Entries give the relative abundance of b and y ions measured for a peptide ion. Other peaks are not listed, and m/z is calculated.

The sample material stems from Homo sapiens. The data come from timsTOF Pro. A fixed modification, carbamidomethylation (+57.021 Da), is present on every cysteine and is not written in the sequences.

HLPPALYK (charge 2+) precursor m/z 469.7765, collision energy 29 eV
(251.150 409) b2
(310.176 946) y2
(423.260 681) y3
(688.403 530) y6
(801.487 999) y7

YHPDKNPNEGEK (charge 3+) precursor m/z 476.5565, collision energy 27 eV
(301.130 297) b2
(458.230 999) y8^2
(462.219 670) y4
(564.270 889) y10^2
(576.262 432) y5
(641.278 412) b11^2
(673.315 993) y6
(787.358 574) y7
(852.400 58) b7
(915.453 483) y8
(1030.480 361) y9

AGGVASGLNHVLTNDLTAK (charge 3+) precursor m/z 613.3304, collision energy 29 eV
(285.156 210) b4
(319.198 140) y3
(356.193 180) b5
(432.282 153) y4
(443.225 127) b6
(556.309 166) y10^2
(613.330 237) b8
(661.352 85) y6
(669.872 118) y12^2
(698.383 283) y13^2
(741.899 999) y14^2
(760.397 228) b16^2
(762.399 191) y7
(777.418 754) y15^2
(826.952 184) y16^2
(846.439 177) b18^2
(855.463 272) y17^2
(864.432 116) b10
(875.483 145) y8
(883.973 118) y18^2
(974.552 175) y9
(1111.611 147) y10
(1225.654 158) y11
(1291.675 101) b14
(1395.759 99) y13

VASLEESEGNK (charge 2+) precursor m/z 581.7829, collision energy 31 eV
(258.145 479) b3
(318.177 999) y3
(371.229 219) b4
(447.220 944) y4
(500.271 383) b5
(534.252 876) y5
(663.294 828) y6
(792.337 438) y7
(905.421 759) y8
(992.453 821) y9
(1063.490 342) y10

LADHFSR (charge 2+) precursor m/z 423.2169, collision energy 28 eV
(262.151 254) y2
(409.219 999) y3
(546.278 358) y4
(661.305 498) y5
(732.342 296) y6

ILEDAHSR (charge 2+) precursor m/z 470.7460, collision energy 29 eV
(356.218 789) b3
(399.210 673) y3
(470.247 999) y4
(471.245 934) b4
(585.274 405) y5
(714.317 659) y6
(827.401 977) y7

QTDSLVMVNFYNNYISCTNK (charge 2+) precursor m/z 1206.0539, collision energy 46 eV
(432.173 689) b4
(609.266 582) y5
(644.325 786) b6
(722.350 708) y6
(775.365 407) b7
(874.434 475) b8
(885.413 204) y7
(999.456 116) y8
(1113.499 795) y9
(1135.545 233) b10
(1276.563 999) y10
(1537.674 427) y12

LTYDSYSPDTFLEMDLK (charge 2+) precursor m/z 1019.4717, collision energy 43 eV
(260.197 699) y2
(493.229 932) b4
(506.264 566) y4
(580.261 708) b5
(635.307 666) y5
(743.325 516) b6
(748.391 733) y6
(830.357 158) b7
(895.459 616) y7
(996.507 83) y8
(1042.436 508) b9
(1143.484 999) b10
(1208.587 924) y10
(1290.552 508) b11
(1295.619 400) y11
(1545.714 549) y13

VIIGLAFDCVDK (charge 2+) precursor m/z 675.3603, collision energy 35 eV
(213.160 661) b2
(326.244 439) b3
(361.208 999) y3
(383.265 43) b4
(521.239 183) y4
(567.386 526) b6
(636.266 729) y5
(783.334 478) y6
(854.371 907) y7
(967.455 652) y8
(1024.477 695) y9
(1137.561 922) y10

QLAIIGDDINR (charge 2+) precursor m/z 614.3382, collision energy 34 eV
(242.150 588) b2
(313.187 639) b3
(402.246 657) y3
(426.271 445) b4
(517.273 651) y4
(632.300 519) y5
(689.321 999) y6
(802.405 777) y7
(915.489 582) y8
(986.527 896) y9
(1099.611 754) y10

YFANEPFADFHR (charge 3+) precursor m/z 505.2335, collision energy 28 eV
(311.139 651) b2
(312.178 628) y2
(445.219 999) y7^2
(459.246 689) y3
(496.219 704) b4
(574.273 787) y4
(625.262 439) b5
(645.310 711) y5
(792.379 999) y6
(889.432 605) y7
(1018.474 144) y8
(1203.554 394) y10